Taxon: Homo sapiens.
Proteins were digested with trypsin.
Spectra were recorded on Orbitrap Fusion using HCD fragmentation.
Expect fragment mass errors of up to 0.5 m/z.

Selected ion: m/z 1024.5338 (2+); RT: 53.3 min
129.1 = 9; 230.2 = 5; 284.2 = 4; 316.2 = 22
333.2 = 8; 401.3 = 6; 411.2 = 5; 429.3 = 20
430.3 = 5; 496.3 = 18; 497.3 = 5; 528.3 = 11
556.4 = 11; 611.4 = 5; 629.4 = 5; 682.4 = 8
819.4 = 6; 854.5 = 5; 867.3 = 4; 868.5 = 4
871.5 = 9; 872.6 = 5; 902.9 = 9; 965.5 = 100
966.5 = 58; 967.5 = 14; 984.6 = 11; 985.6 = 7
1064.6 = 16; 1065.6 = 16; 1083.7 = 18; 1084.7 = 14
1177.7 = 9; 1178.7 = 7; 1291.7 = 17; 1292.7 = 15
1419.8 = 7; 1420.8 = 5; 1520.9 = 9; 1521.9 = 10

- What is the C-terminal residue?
  Lysine, i.e. K.

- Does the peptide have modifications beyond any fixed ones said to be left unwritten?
  Modifications to report: none.

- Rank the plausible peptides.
  EDALVTKNLVPGESVYGEK (very strong)

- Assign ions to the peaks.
  129.1 y1-H2O, 316.2 b3, 333.2 y3, 401.3 a4, 411.2 b4-H2O, 429.3 b4, 430.3 b4 iso1, 496.3 y4, 497.3 y4 iso1, 528.3 b5, 611.4 b6-H2O, 629.4 b6, 682.4 y6, 854.5 b8-NH3, 867.3 y16^2, 868.5 y8, 871.5 b8, 872.6 b8 iso1, 902.9 y17^2, 965.5 y9, 966.5 y9 iso1, 984.6 b9, 985.6 b9 iso1, 1064.6 y10, 1083.7 b10, 1084.7 b10 iso1, 1177.7 y11, 1178.7 y11 iso1, 1291.7 y12, 1292.7 y12 iso1, 1419.8 y13, 1420.8 y13 iso1, 1520.9 y14, 1521.9 y14 iso1

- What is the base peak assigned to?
  The peak at m/z 965.5 comes from y9, that is, the last 9 residues (PGESVYGEK), charge 1+.

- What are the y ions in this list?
  y3, y4, y6, y8, y9, y10, y11, y12, y13, y14, y16 and y17.